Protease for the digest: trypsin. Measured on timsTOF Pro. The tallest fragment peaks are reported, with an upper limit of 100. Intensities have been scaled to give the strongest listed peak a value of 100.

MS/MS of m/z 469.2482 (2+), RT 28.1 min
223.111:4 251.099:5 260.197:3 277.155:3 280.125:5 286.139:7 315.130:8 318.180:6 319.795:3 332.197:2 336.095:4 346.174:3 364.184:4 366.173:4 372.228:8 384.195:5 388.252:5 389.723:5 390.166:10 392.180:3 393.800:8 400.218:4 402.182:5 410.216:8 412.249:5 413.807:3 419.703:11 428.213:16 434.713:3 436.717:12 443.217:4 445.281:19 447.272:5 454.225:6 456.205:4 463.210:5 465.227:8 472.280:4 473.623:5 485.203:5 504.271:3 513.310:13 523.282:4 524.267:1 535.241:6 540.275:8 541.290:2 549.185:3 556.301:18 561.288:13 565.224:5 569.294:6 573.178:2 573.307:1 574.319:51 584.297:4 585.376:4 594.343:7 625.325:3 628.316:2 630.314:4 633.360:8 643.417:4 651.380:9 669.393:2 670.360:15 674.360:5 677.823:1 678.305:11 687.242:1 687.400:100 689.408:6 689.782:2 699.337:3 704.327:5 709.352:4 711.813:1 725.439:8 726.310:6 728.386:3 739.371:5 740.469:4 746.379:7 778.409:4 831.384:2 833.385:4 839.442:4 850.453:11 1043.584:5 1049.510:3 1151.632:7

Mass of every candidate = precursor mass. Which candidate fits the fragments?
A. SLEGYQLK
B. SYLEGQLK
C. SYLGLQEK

Which one? B, SYLEGQLK.

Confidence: 99%
Ions assigned:
a2 223.111
b2 251.099
y2 260.197
EGQ internal 315.130
b3-18 346.174
b3 364.184
y3 388.252
LEGQ internal 428.213
y4 445.281
y5-18 556.301
y5 574.319
y6-18 669.393
y6-17 670.360
b6 678.305
y6 687.400
y7 850.453